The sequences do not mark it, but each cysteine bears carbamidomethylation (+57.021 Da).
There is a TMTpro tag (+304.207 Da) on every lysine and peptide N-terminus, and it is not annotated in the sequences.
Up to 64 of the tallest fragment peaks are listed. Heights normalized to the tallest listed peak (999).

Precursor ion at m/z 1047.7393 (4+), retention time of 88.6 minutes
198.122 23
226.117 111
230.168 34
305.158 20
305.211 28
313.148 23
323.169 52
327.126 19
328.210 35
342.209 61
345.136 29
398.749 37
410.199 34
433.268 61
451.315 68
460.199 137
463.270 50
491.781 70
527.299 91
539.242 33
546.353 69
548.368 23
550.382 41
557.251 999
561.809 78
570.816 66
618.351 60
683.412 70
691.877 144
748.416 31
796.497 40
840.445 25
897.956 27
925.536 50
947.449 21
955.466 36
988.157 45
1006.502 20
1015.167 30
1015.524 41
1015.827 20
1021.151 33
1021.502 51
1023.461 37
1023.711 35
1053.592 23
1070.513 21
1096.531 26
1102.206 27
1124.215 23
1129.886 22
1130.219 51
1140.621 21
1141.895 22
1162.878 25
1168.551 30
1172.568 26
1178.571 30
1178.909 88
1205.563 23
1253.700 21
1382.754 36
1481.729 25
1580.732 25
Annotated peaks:
m/z 460.20: y4
m/z 557.25: y5 +P
m/z 433.27: b1 +Q
m/z 546.35: b2 +L
m/z 683.41: b3 +H
m/z 342.21: b3²⁺
m/z 796.50: b4 +L
m/z 398.75: b4²⁺
m/z 925.54: b5 +E
m/z 463.27: b5²⁺
m/z 491.78: b6²⁺ +G
m/z 1053.59: b7 +A
m/z 527.30: b7²⁺
m/z 1140.62: b8 +S
m/z 570.82: b8²⁺
m/z 1253.70: b9 +L
m/z 1382.75: b10 +E
m/z 691.88: b10²⁺
m/z 748.42: b11²⁺ +L
m/z 1168.55: b26³⁺
m/z 345.14: y3-H2O
m/z 539.24: y5-H2O
m/z 561.81: b8-H2O²⁺
m/z 618.35: b9-H2O²⁺
m/z 840.45: b13-H3PO4²⁺
m/z 897.96: b14-H3PO4²⁺
m/z 955.47: b15-H3PO4²⁺
m/z 1070.51: b17-H3PO4²⁺
m/z 1481.73: b22-H3PO4²⁺
m/z 198.12: int(QP-CO)
m/z 226.12: int(QP)
m/z 313.15: int(PQS)
m/z 323.17: int(QPP)
m/z 410.20: int(PPQS)
m/z 305.21: tag ion
Proposed sequence: QLHLEGASLELS[+79.9663]DDDTESKTSDVNETQPPQSE
Conf.: very high
Alternatives: none
Modified residues: phosphorylation on S12
Formula: C159[13C]14H278N41[15N]4O72P
Calculated monoisotopic mass: 4186.9564 Da
Explained intensity: 74%
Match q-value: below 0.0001
Source protein: Myosin-10 (MYH10, P35580)
Organism: Homo sapiens

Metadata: Organisms in this study: Homo sapiens and Bos taurus. Tryptic digests labelled with TMTpro, quenched/treated with Tris, hydroxylamine or methylamine (or methanol, ammonium hydroxide for protein mix, 3 h); channels pooled and phosphopeptides enriched with magnetic Zr IMAC beads; LC-MS/MS on Orbitrap Ascend. Sample details: strain: Expi293; material: cell line tryptic peptides; treatment: pooled quench conditions; extract: phosphopeptide enriched (Zr IMAC); pooled channels: Tris, hydroxylamine, methylamine quench. The peptides result from digestion with trypsin. Acquired on Orbitrap Ascend with HCD.